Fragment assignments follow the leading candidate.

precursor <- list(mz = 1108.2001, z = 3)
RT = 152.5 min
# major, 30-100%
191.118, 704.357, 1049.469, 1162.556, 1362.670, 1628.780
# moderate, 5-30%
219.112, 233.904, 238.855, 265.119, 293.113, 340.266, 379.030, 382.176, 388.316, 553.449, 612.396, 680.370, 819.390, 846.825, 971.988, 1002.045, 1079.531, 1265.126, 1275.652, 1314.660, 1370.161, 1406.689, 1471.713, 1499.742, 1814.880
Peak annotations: {"704.357": "y6", "819.390": "y7", "1049.469": "y9", "1162.556": "y10", "1275.652": "y11", "1362.670": "y12", "1499.742": "y13", "1628.780": "y14", "1814.880": "y16", "971.988": "y17²⁺", "1406.689": "y25²⁺", "219.112": "b2", "382.176": "b3", "191.118": "a2", "265.119": "internal-YE-CO", "293.113": "internal-YE"}
Best hit: AFYEGQVELEDVKSVEHSIITEDGIEETR [probable, 90%]
Modifications: none; Molecular formula: C144H224N36O54; Error: -3.1 ppm; Explained intensity: 67%; Source protein: DNA-directed RNA polymerase subunit beta' (rpoC, Q8KG14); Protein's organism: Chlorobaculum tepidum; Residues the ladder does not order: A1-F2, G5-V12, S14-V15, T21-E22, G24-R29

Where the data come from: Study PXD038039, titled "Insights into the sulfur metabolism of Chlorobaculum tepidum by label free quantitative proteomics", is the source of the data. Species sampled: Chlorobaculum tepidum TLS. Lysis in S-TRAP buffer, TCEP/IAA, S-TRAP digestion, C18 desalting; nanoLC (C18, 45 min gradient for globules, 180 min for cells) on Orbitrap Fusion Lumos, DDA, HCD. Conditions of this sample: material: whole cell lysate; time: 40 hours post incubation. Enzyme used for proteolysis: trypsin. Note that fragmentation was by HCD.